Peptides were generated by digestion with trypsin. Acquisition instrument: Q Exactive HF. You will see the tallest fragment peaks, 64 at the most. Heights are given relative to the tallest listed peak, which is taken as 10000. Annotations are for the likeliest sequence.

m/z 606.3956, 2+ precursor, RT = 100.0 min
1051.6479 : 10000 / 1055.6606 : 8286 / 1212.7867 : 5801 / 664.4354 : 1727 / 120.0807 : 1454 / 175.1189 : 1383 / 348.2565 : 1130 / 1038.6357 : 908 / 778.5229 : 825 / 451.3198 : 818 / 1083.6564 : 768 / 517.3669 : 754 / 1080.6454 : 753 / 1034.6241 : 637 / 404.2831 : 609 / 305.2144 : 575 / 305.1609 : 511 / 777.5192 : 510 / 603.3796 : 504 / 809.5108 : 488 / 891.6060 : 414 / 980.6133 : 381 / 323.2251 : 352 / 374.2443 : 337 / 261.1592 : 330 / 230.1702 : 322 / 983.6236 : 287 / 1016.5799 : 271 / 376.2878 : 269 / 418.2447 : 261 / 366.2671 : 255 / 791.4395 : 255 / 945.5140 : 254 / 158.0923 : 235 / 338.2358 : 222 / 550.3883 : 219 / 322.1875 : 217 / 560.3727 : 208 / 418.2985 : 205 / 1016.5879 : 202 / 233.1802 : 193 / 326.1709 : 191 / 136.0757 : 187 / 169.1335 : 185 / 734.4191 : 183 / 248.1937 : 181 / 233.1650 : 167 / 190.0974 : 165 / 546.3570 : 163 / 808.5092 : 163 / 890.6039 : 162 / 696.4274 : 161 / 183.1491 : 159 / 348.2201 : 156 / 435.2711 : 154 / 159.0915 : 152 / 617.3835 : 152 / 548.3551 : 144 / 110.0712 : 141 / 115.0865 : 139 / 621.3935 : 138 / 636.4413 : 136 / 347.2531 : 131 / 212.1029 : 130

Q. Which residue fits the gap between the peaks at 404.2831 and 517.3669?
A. The gap comes to 113.0838. The residue that fits is leucine or isoleucine (L/I), residue mass 113.0841.

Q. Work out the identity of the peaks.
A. 175.12 -> y1 +R | 322.19 -> y2 +F | 435.27 -> y3 +L | 548.36 -> y4 +I | 808.51 -> y6 +LF | 404.28 -> b1 +[+304.2071]-V | 517.37 -> b2 +L | 664.44 -> b3 +F | 777.52 -> b4 +I | 890.60 -> b5 +L | 158.09 -> y1-NH3 | 305.16 -> y2-NH3 | 418.24 -> y3-NH3 | 376.29 -> a1 | 636.44 -> a3 | 120.08 -> F immonium | 305.21 -> tag ion

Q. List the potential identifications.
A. [+304.2071]-VLFILFR
Probability correct: 99%
Not ruled out: none